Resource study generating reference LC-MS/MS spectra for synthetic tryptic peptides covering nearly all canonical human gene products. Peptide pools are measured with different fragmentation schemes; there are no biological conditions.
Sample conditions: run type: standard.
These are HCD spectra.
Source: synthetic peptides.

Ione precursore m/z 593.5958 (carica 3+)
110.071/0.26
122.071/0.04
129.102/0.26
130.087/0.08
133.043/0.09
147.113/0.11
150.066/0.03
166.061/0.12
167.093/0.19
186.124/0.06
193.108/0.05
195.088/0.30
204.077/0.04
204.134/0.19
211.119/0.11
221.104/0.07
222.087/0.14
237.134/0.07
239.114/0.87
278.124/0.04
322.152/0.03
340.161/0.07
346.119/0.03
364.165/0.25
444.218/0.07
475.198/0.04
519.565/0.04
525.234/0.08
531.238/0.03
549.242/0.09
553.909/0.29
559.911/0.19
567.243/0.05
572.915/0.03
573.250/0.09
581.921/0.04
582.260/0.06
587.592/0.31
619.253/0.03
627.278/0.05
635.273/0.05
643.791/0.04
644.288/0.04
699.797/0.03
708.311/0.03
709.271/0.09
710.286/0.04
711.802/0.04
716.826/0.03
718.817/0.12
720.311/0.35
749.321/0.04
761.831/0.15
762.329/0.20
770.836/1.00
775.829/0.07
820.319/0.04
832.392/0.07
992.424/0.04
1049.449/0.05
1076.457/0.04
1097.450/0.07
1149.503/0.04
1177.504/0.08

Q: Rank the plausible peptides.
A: THTGERPYQC(+57.02)GQC(+57.02)GK [0.99]

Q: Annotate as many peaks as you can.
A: 110.071 (imm. H) | 129.102 (y1-H2O) | 130.087 (y1-NH3) | 133.043 (imm. C(cam)) | 147.113 (y1) | 186.124 (y2-H2O) | 204.134 (y2) | 211.119 (a2) | 221.104 (b2-H2O) | 239.114 (b2) | 322.152 (b3-H2O) | 340.161 (b3) | 346.119 (int. QC(+57.02)G) | 364.165 (y3) | 444.218 (int. TGER) | 475.198 (y4-NH3) | 549.242 (y5) | 559.911 (y14+++) | 587.592 (prec-H2O+++) | 627.278 (y10++) | 635.273 (b11-H2O++) | 699.797 (b12-NH3++) | 708.311 (b12++) | 709.271 (y6) | 711.802 (y12-NH3++) | 720.311 (y12++) | 761.831 (y13-H2O++) | 762.329 (y13-NH3++) | 770.836 (y13++) | 1097.450 (y9)